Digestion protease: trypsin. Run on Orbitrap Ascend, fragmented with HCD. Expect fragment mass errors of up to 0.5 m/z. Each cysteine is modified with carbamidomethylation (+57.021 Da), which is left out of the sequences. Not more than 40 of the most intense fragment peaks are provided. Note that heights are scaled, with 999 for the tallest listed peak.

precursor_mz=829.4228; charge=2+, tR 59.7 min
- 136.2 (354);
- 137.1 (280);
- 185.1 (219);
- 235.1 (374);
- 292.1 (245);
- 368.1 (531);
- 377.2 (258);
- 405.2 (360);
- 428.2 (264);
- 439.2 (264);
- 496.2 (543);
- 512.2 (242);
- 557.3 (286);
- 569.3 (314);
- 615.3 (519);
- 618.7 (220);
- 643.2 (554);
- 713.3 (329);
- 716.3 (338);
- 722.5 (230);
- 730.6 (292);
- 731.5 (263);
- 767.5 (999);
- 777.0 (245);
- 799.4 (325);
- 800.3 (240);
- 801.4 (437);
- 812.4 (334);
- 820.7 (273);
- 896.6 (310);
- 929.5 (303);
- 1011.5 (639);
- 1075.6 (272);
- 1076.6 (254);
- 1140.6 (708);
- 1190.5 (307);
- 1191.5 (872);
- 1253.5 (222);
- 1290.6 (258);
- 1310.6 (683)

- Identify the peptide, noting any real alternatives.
  LSFGLEDEPLETATK(+8)
Assignment confidence: very strong, 99%

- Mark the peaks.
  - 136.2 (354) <none>;
- 137.1 (280) <none>;
- 185.1 (219) <none>;
- 235.1 (374) <none>;
- 292.1 (245) <none>;
- 368.1 (531) <none>;
- 377.2 (258) <a(4)>;
- 405.2 (360) <b(4)>;
- 428.2 (264) <y(4)>;
- 439.2 (264) <none>;
- 496.2 (543) <none>;
- 512.2 (242) <none>;
- 557.3 (286) <y(5)>;
- 569.3 (314) <none>;
- 615.3 (519) <none>;
- 618.7 (220) <none>;
- 643.2 (554) <none>;
- 713.3 (329) <none>;
- 716.3 (338) <none>;
- 722.5 (230) <none>;
- 730.6 (292) <none>;
- 731.5 (263) <none>;
- 767.5 (999) <y(7)>;
- 777.0 (245) <none>;
- 799.4 (325) <none>;
- 800.3 (240) <none>;
- 801.4 (437) <none>;
- 812.4 (334) <none>;
- 820.7 (273) <precursor-18^2>;
- 896.6 (310) <y(8)>;
- 929.5 (303) <none>;
- 1011.5 (639) <y(9)>;
- 1075.6 (272) <none>;
- 1076.6 (254) <none>;
- 1140.6 (708) <y(10)>;
- 1190.5 (307) <none>;
- 1191.5 (872) <none>;
- 1253.5 (222) <y(11)>;
- 1290.6 (258) <none>;
- 1310.6 (683) <y(12)>

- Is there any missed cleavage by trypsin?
  None.

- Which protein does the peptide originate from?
  Erlin-2 (ERLIN2, O94905), residues 323 to 337.

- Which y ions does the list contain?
  y4, y5, y7, y8, y9, y10, y11 and y12.

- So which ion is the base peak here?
  The peak at m/z 767.5 is assigned to y(7), which represents the last 7 residues (PLETATK), charge 1+.